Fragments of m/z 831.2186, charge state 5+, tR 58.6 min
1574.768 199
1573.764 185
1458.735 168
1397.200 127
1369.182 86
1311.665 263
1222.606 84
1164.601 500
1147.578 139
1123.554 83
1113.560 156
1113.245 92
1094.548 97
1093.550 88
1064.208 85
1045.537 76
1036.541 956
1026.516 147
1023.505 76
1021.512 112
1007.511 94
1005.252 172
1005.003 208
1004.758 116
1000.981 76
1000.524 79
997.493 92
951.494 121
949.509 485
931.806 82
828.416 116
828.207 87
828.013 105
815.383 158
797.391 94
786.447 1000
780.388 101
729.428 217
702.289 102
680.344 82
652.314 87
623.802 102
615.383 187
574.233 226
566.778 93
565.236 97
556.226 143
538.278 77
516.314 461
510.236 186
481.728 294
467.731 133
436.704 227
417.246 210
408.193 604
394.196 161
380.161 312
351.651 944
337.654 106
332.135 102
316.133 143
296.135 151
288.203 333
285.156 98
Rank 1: HPDSHQLFIGNLPH[Carbamidomethyl]EVDKSELKDFFQSYGNVVELR
Match confidence: very low, 15%
Not ruled out: HPDSHQLFIGNLPHEVDKSELK[Carbamidomethyl]DFFQSYGNVVELR (very low, 15%); HPDSHQLFIGNLPHEVDK[Carbamidomethyl]SELKDFFQSYGNVVELR (very low, 15%); HPDSHQLFIGNLPHEVD[Carbamidomethyl]KSELKDFFQSYGNVVELR (very low, 15%)
Interpreted peaks (best match):
1574.768 199 y13 iso1
1573.764 185 y13
1458.735 168 y12
1397.200 127 y23++
1369.182 86 ?
1311.665 263 y11
1222.606 84 ?
1164.601 500 y10
1147.578 139 y10-NH3
1123.554 83 ?
1113.560 156 ?
1113.245 92 y28+++
1094.548 97 ?
1093.550 88 ?
1064.208 85 y27+++
1045.537 76 ?
1036.541 956 y9
1026.516 147 y26+++
1023.505 76 ?
1021.512 112 ?
1007.511 94 y25+++
1005.252 172 ?
1005.003 208 ?
1004.758 116 ?
1000.981 76 ?
1000.524 79 ?
997.493 92 ?
951.494 121 ?
949.509 485 y8
931.806 82 y23+++
828.416 116 ?
828.207 87 ?
828.013 105 ?
815.383 158 b7
797.391 94 ?
786.447 1000 y7
780.388 101 ?
729.428 217 y6
702.289 102 b6
680.344 82 b12++
652.314 87 ?
623.802 102 b11++
615.383 187 y5
574.233 226 b5
566.778 93 b10++
565.236 97 int PDSHQ
556.226 143 b5-H2O
538.278 77 ?
516.314 461 y4
510.236 186 int FFQS
481.728 294 b8++
467.731 133 ?
436.704 227 ?
417.246 210 y3
408.193 604 b7++
394.196 161 ?
380.161 312 ?
351.651 944 b6++
337.654 106 ?
332.135 102 b3-H2O
316.133 143 ?
296.135 151 ?
288.203 333 y2
285.156 98 int IGN

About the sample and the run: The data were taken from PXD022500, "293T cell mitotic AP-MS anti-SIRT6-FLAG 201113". The sample was taken from Homo sapiens. The sample: strain: HEK293T; material: cells; treatment: paclitaxel (mitotic arrest); time: mitosis; medium: DMEM with 10% fetal bovine serum; extract: anti-FLAG immunoprecipitation, in-gel digest. The digestion used trypsin. Instrument: Q Exactive HF; fragmentation: HCD.